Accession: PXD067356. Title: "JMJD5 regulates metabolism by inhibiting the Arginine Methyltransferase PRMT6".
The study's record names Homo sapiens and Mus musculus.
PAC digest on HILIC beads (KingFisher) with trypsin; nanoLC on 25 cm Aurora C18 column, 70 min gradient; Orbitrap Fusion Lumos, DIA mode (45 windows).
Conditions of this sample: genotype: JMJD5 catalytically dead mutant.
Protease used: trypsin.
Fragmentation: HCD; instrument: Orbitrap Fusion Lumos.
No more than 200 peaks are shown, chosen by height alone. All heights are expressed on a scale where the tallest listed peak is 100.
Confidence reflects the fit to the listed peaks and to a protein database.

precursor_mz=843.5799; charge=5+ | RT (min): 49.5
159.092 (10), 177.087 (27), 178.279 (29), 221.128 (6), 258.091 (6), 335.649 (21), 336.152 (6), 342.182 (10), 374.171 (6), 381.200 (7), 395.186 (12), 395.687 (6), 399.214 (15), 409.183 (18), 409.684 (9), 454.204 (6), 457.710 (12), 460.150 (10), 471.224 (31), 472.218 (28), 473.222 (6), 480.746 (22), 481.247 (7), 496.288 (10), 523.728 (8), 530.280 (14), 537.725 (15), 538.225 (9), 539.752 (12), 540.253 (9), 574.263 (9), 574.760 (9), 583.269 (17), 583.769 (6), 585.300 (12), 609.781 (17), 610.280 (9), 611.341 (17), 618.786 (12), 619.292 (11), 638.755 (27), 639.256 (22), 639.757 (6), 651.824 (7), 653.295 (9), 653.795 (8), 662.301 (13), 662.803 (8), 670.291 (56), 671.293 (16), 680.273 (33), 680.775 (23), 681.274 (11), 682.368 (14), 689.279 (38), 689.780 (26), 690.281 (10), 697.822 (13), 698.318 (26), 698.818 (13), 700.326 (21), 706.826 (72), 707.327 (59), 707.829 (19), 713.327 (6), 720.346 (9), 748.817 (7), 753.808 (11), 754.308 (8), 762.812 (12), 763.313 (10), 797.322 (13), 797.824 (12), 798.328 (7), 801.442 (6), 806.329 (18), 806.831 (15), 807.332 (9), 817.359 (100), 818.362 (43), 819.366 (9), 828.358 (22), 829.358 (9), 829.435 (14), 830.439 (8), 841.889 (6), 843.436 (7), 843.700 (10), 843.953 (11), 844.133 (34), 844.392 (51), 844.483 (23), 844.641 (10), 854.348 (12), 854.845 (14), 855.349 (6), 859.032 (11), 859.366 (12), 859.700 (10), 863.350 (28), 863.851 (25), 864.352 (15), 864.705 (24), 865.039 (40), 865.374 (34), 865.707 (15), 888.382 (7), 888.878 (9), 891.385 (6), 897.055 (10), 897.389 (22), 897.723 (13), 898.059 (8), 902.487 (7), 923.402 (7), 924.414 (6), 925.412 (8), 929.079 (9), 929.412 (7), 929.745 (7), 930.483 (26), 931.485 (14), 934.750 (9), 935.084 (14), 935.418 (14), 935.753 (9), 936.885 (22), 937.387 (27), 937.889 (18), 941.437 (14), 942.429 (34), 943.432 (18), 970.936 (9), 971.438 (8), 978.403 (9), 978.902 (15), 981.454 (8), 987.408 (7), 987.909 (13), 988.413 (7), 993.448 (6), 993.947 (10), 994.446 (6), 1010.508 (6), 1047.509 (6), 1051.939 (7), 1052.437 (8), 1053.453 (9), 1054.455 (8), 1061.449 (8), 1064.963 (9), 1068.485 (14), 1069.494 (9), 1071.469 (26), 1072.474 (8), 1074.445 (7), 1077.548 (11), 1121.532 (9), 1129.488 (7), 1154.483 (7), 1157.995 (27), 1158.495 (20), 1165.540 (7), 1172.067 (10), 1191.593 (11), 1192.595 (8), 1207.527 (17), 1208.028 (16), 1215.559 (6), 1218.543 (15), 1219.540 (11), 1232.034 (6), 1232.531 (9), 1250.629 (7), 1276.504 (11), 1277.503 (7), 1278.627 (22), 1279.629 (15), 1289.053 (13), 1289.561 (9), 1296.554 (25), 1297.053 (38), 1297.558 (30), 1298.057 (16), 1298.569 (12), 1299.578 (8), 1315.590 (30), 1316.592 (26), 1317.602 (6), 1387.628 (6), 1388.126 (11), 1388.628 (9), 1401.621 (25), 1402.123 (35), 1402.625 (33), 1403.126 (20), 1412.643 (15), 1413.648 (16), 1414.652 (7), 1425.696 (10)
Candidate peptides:
- RSHSSDFPC[Carbamidomethyl]SDTFSNFTFWREPLPPFENQDIHSASA: very strong
Molecular formula: C187H261N51O60S
Calculated mass: 4212.8661 Da
Error: -0.7 ppm
Intensity explained: 64%
Cleavages seen: 25 of 35
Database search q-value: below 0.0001
Source protein: Phosphatidate phosphatase LPIN1 (LPIN1, Q14693)
Assignments: y2 at 177.087, y5 at 472.218, y6 at 585.300, y7 at 700.326, y9 at 942.429, y10 at 1071.469, y11 at 1218.543, y12 at 1315.590, y13 at 1412.643, y13++ at 706.826, y18++ at 1047.509, b3 at 381.200, b6 at 670.291, b6++ at 335.649, b7 at 817.359, b7++ at 409.183, b8++ at 457.710, b9 at 1074.445, b9++ at 537.725, b11 at 1276.504, b11++ at 638.755, b12++ at 689.279, b13++ at 762.812, b14++ at 806.329, b15++ at 863.350, b16++ at 936.885, b17++ at 987.408, b20++ at 1232.034, b21++ at 1296.554, b21+++ at 864.705, b22+++ at 897.055, b23++ at 1401.621, b23+++ at 934.750, y5-H2O at 454.204, y10-H2O at 1053.453, y13-H2O++ at 697.822, y13-NH3++ at 698.318, b8-NH3 at 897.389, b12-H2O++ at 680.273, b13-H2O++ at 753.808, b14-H2O++ at 797.322, b15-H2O++ at 854.348, b17-H2O++ at 978.403, b17-NH3++ at 978.902, b18-H2O++ at 1051.939, internal-PC[Carbamidomethyl] at 258.091, internal-PPF at 342.182, internal-PFE at 374.171, internal-PC[Carbamidomethyl]SD at 460.150, internal-PPFE at 471.224, internal-REPL at 496.288, internal-PPFENQ at 713.327, imm(W) at 159.092, b6++ 13C at 336.152, b7++ 13C at 409.684, y5 13C at 473.222, b9++ 13C at 538.225, b11++ 13C at 639.256, b11++ 13C2 at 639.757, b6 13C at 671.293, b12-H2O++ 13C at 680.775, b12-H2O++ 13C2 at 681.274, b12++ 13C at 689.780, b12++ 13C2 at 690.281, y13-NH3++ 13C at 698.818, y13++ 13C at 707.327, y13++ 13C2 at 707.829, b13-H2O++ 13C at 754.308, b13++ 13C at 763.313, b14-H2O++ 13C at 797.824, b14-H2O++ 13C2 at 798.328, b14++ 13C at 806.831, b14++ 13C2 at 807.332, b7 13C at 818.362, b7 13C2 at 819.366, b15-H2O++ 13C at 854.845, b15-H2O++ 13C2 at 855.349, b15++ 13C at 863.851, b15++ 13C2 at 864.352, b21+++ 13C at 865.039, b21+++ 13C2 at 865.374, b21+++ 13C3 at 865.707, b23+++ 13C at 935.084, b23+++ 13C2 at 935.418, b23+++ 13C3 at 935.753, b16++ 13C at 937.387, b16++ 13C2 at 937.889, y9 13C at 943.432, b17++ 13C at 987.909, b17++ 13C2 at 988.413, b18-H2O++ 13C at 1052.437, y10-H2O 13C at 1054.455, y10 13C at 1072.474, y11 13C at 1219.540, b20++ 13C at 1232.531, b11 13C at 1277.503, b21++ 13C at 1297.053, b21++ 13C2 at 1297.558, b21++ 13C3 at 1298.057, y12 13C at 1316.592, y12 13C2 at 1317.602, b23++ 13C at 1402.123, b23++ 13C2 at 1402.625, b23++ 13C3 at 1403.126, y13 13C at 1413.648, y13 13C2 at 1414.652